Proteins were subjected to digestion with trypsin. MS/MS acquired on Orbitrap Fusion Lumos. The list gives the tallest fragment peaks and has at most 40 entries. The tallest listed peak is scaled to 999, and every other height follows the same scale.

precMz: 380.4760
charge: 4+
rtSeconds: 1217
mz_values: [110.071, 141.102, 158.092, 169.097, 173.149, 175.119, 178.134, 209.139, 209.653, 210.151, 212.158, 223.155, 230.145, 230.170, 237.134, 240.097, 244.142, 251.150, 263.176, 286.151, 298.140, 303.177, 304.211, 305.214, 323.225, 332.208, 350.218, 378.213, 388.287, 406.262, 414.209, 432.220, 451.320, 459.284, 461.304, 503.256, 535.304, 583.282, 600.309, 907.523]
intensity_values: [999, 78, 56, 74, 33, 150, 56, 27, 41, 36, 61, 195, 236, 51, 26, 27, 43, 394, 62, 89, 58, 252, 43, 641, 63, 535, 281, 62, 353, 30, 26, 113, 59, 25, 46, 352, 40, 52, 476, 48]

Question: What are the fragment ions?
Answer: 175.119 y1 +R, 303.177 y2 +Q, 432.220 y3 +E, 503.256 y4 +A, 600.309 y5 +P, 251.150 b2 +HL, 350.218 b3 +V, 244.142 b4(2+) +H, 158.092 y1-17, 286.151 y2-17, 414.209 y3-18, 583.282 y5-17, 332.208 b3-18, 223.155 a2, 141.102 int PA-28, 169.097 int PA, 209.139 int VH-28, 237.134 int VH, 298.140 int PAE, 110.071 imm(H), 305.214 cleaved tag

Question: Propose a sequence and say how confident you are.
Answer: HLVHK[TMTpro]PAEQR [99%]

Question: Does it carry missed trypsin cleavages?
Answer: Zero.

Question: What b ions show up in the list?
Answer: b2, b3 and b4.

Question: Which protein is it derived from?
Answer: Ribonucleoside-diphosphate reductase subunit M2 (Rrm2, P11157), residues 280 to 289.

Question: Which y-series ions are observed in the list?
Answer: y1, y2, y3, y4 and y5.